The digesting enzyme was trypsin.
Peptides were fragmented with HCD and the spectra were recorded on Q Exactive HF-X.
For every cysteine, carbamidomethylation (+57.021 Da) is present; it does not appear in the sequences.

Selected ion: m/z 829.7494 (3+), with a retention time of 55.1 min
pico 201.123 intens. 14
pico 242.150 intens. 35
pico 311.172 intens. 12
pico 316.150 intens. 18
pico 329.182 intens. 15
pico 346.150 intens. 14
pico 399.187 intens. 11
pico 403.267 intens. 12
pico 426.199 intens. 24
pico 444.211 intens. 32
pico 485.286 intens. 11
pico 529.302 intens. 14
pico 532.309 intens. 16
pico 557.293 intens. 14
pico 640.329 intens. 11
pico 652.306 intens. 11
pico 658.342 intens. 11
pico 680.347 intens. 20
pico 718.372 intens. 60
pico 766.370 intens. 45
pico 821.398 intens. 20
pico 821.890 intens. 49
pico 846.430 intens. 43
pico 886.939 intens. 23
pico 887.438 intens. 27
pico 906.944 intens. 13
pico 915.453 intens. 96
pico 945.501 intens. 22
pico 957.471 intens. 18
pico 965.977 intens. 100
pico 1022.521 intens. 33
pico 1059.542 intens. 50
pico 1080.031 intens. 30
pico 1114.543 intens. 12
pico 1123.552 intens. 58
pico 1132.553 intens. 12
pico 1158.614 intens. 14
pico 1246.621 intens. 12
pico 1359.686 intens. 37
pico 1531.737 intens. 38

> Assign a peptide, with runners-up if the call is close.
{"AGISDLTGLQGDGGSVNVQGEEQKK": "99%"}

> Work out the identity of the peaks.
  403.267 y3+
  532.309 y4+
  718.372 y6+
  846.430 y7+
  945.501 y8+
  1059.542 y9+
  1158.614 y10+
  1359.686 y13+
  680.347 y13++
  1531.737 y15+
  766.370 y15++
  886.939 y17++
  915.453 y18++
  965.977 y19++
  1022.521 y20++
  1080.031 y21++
  1123.552 y22++
  242.150 b3+
  329.182 b4+
  444.211 b5+
  557.293 b6+
  658.342 b7+
  821.398 y16-H2O++
  821.890 y16-NH3++
  906.944 y18-NH3++
  957.471 y19-NH3++
  1114.543 y22-H2O++
  311.172 b4-H2O+
  426.199 b5-H2O+
  640.329 b7-H2O+
  529.302 a6+
  201.123 IS internal
  316.150 ISD internal
  887.438 y17++ M+1

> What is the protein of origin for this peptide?
fructose-bisphosphatase (FBP, D8LLS2), residues 104 to 128.